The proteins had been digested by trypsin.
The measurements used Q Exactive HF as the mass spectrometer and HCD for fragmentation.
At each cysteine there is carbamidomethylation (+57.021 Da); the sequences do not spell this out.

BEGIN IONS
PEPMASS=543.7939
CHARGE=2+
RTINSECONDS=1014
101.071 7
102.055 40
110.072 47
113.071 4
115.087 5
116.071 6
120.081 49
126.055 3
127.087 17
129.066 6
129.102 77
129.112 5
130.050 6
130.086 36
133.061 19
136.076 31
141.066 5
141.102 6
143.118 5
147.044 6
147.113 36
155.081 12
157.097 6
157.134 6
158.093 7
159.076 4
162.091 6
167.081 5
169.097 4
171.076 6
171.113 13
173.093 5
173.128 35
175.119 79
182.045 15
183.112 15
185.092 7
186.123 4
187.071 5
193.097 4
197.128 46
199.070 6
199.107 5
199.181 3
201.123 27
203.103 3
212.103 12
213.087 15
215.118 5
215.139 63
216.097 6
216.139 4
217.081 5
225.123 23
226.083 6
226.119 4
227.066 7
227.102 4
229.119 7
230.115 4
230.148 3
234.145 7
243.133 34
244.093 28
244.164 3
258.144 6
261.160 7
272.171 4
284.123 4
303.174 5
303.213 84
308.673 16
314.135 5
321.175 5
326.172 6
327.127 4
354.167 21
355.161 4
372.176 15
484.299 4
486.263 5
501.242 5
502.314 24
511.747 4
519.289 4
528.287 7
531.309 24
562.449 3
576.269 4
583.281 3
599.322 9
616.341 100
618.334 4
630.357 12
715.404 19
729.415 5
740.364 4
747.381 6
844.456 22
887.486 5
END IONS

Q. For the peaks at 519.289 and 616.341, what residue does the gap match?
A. Gap 97.052: proline (P), residue mass 97.053.

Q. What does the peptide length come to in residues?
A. A total of 9 residues.

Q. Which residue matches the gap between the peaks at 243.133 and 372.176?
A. A difference of 129.043 is observed; it matches glutamate (E), residue mass 129.043.

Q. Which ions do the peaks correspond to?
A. 175.119 (y1), 303.213 (y2), 519.289 (y4), 616.341 (y5), 308.673 (y5^2), 715.404 (y6), 844.456 (y7), 243.133 (b2), 372.176 (b3), 158.093 (y1-17), 225.123 (b2-18), 354.167 (b3-18), 102.055 (a1), 215.139 (a2), 314.135 (int(PTD)), 326.172 (int(EVP)), 129.112 (imm. R)

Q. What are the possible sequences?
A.
1. ELEVPTDKR (0.99)

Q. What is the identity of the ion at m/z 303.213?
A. At m/z 303.213 the ion is y2, which denotes the last 2 residues (KR), charge 1+.